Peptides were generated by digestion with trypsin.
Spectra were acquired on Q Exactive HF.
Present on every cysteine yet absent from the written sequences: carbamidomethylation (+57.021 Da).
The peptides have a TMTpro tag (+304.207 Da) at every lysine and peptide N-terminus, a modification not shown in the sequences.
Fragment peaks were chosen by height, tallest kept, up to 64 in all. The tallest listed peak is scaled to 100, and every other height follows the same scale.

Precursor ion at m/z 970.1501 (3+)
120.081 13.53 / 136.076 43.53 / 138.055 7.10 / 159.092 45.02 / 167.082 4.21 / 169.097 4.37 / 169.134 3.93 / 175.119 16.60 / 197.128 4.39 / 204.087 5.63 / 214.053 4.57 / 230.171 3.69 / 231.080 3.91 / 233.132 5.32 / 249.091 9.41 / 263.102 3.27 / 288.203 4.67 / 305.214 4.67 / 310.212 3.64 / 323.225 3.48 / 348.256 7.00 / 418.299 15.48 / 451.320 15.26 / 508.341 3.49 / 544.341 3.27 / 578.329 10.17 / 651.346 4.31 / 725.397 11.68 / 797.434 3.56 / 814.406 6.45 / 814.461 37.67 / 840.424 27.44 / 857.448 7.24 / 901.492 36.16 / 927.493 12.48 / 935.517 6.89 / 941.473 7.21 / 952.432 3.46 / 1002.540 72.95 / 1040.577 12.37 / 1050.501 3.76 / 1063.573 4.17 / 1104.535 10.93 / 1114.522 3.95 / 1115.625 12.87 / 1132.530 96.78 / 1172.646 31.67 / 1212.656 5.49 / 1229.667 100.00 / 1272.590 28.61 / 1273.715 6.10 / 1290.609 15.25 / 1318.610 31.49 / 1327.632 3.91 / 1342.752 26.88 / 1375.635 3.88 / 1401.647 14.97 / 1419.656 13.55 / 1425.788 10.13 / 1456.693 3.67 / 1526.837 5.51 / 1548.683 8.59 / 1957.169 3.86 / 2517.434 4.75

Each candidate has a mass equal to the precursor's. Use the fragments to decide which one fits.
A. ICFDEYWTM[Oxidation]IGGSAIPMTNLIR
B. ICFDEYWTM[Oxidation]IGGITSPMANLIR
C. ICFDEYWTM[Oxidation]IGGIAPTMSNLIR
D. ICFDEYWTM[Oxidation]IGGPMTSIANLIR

Option B: ICFDEYWTM[Oxidation]IGGITSPMANLIR.

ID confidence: secure, 99%
Matched peaks: 120.081 imm. F, 136.076 imm. Y, 159.092 imm. W, 175.119 y1, 231.080 TM[Oxidation]-H2O internal, 249.091 TM[Oxidation] internal, 263.102 FD internal, 288.203 y2, 305.214 tag ion, 418.299 b1, 578.329 b2, 725.397 b3, 797.434 y7-NH3, 814.461 y7, 840.424 b4, 901.492 y8, 1002.540 y9, 1104.535 a6, 1114.522 b6-H2O, 1115.625 y10, 1132.530 b6, 1172.646 y11, 1229.667 y12, 1290.609 a7, 1318.610 b7, 1342.752 y13, 1401.647 b8-H2O, 1419.656 b8, 1425.788 y14-CH4SO, 1526.837 y15-CH4SO, 1548.683 b9-H2O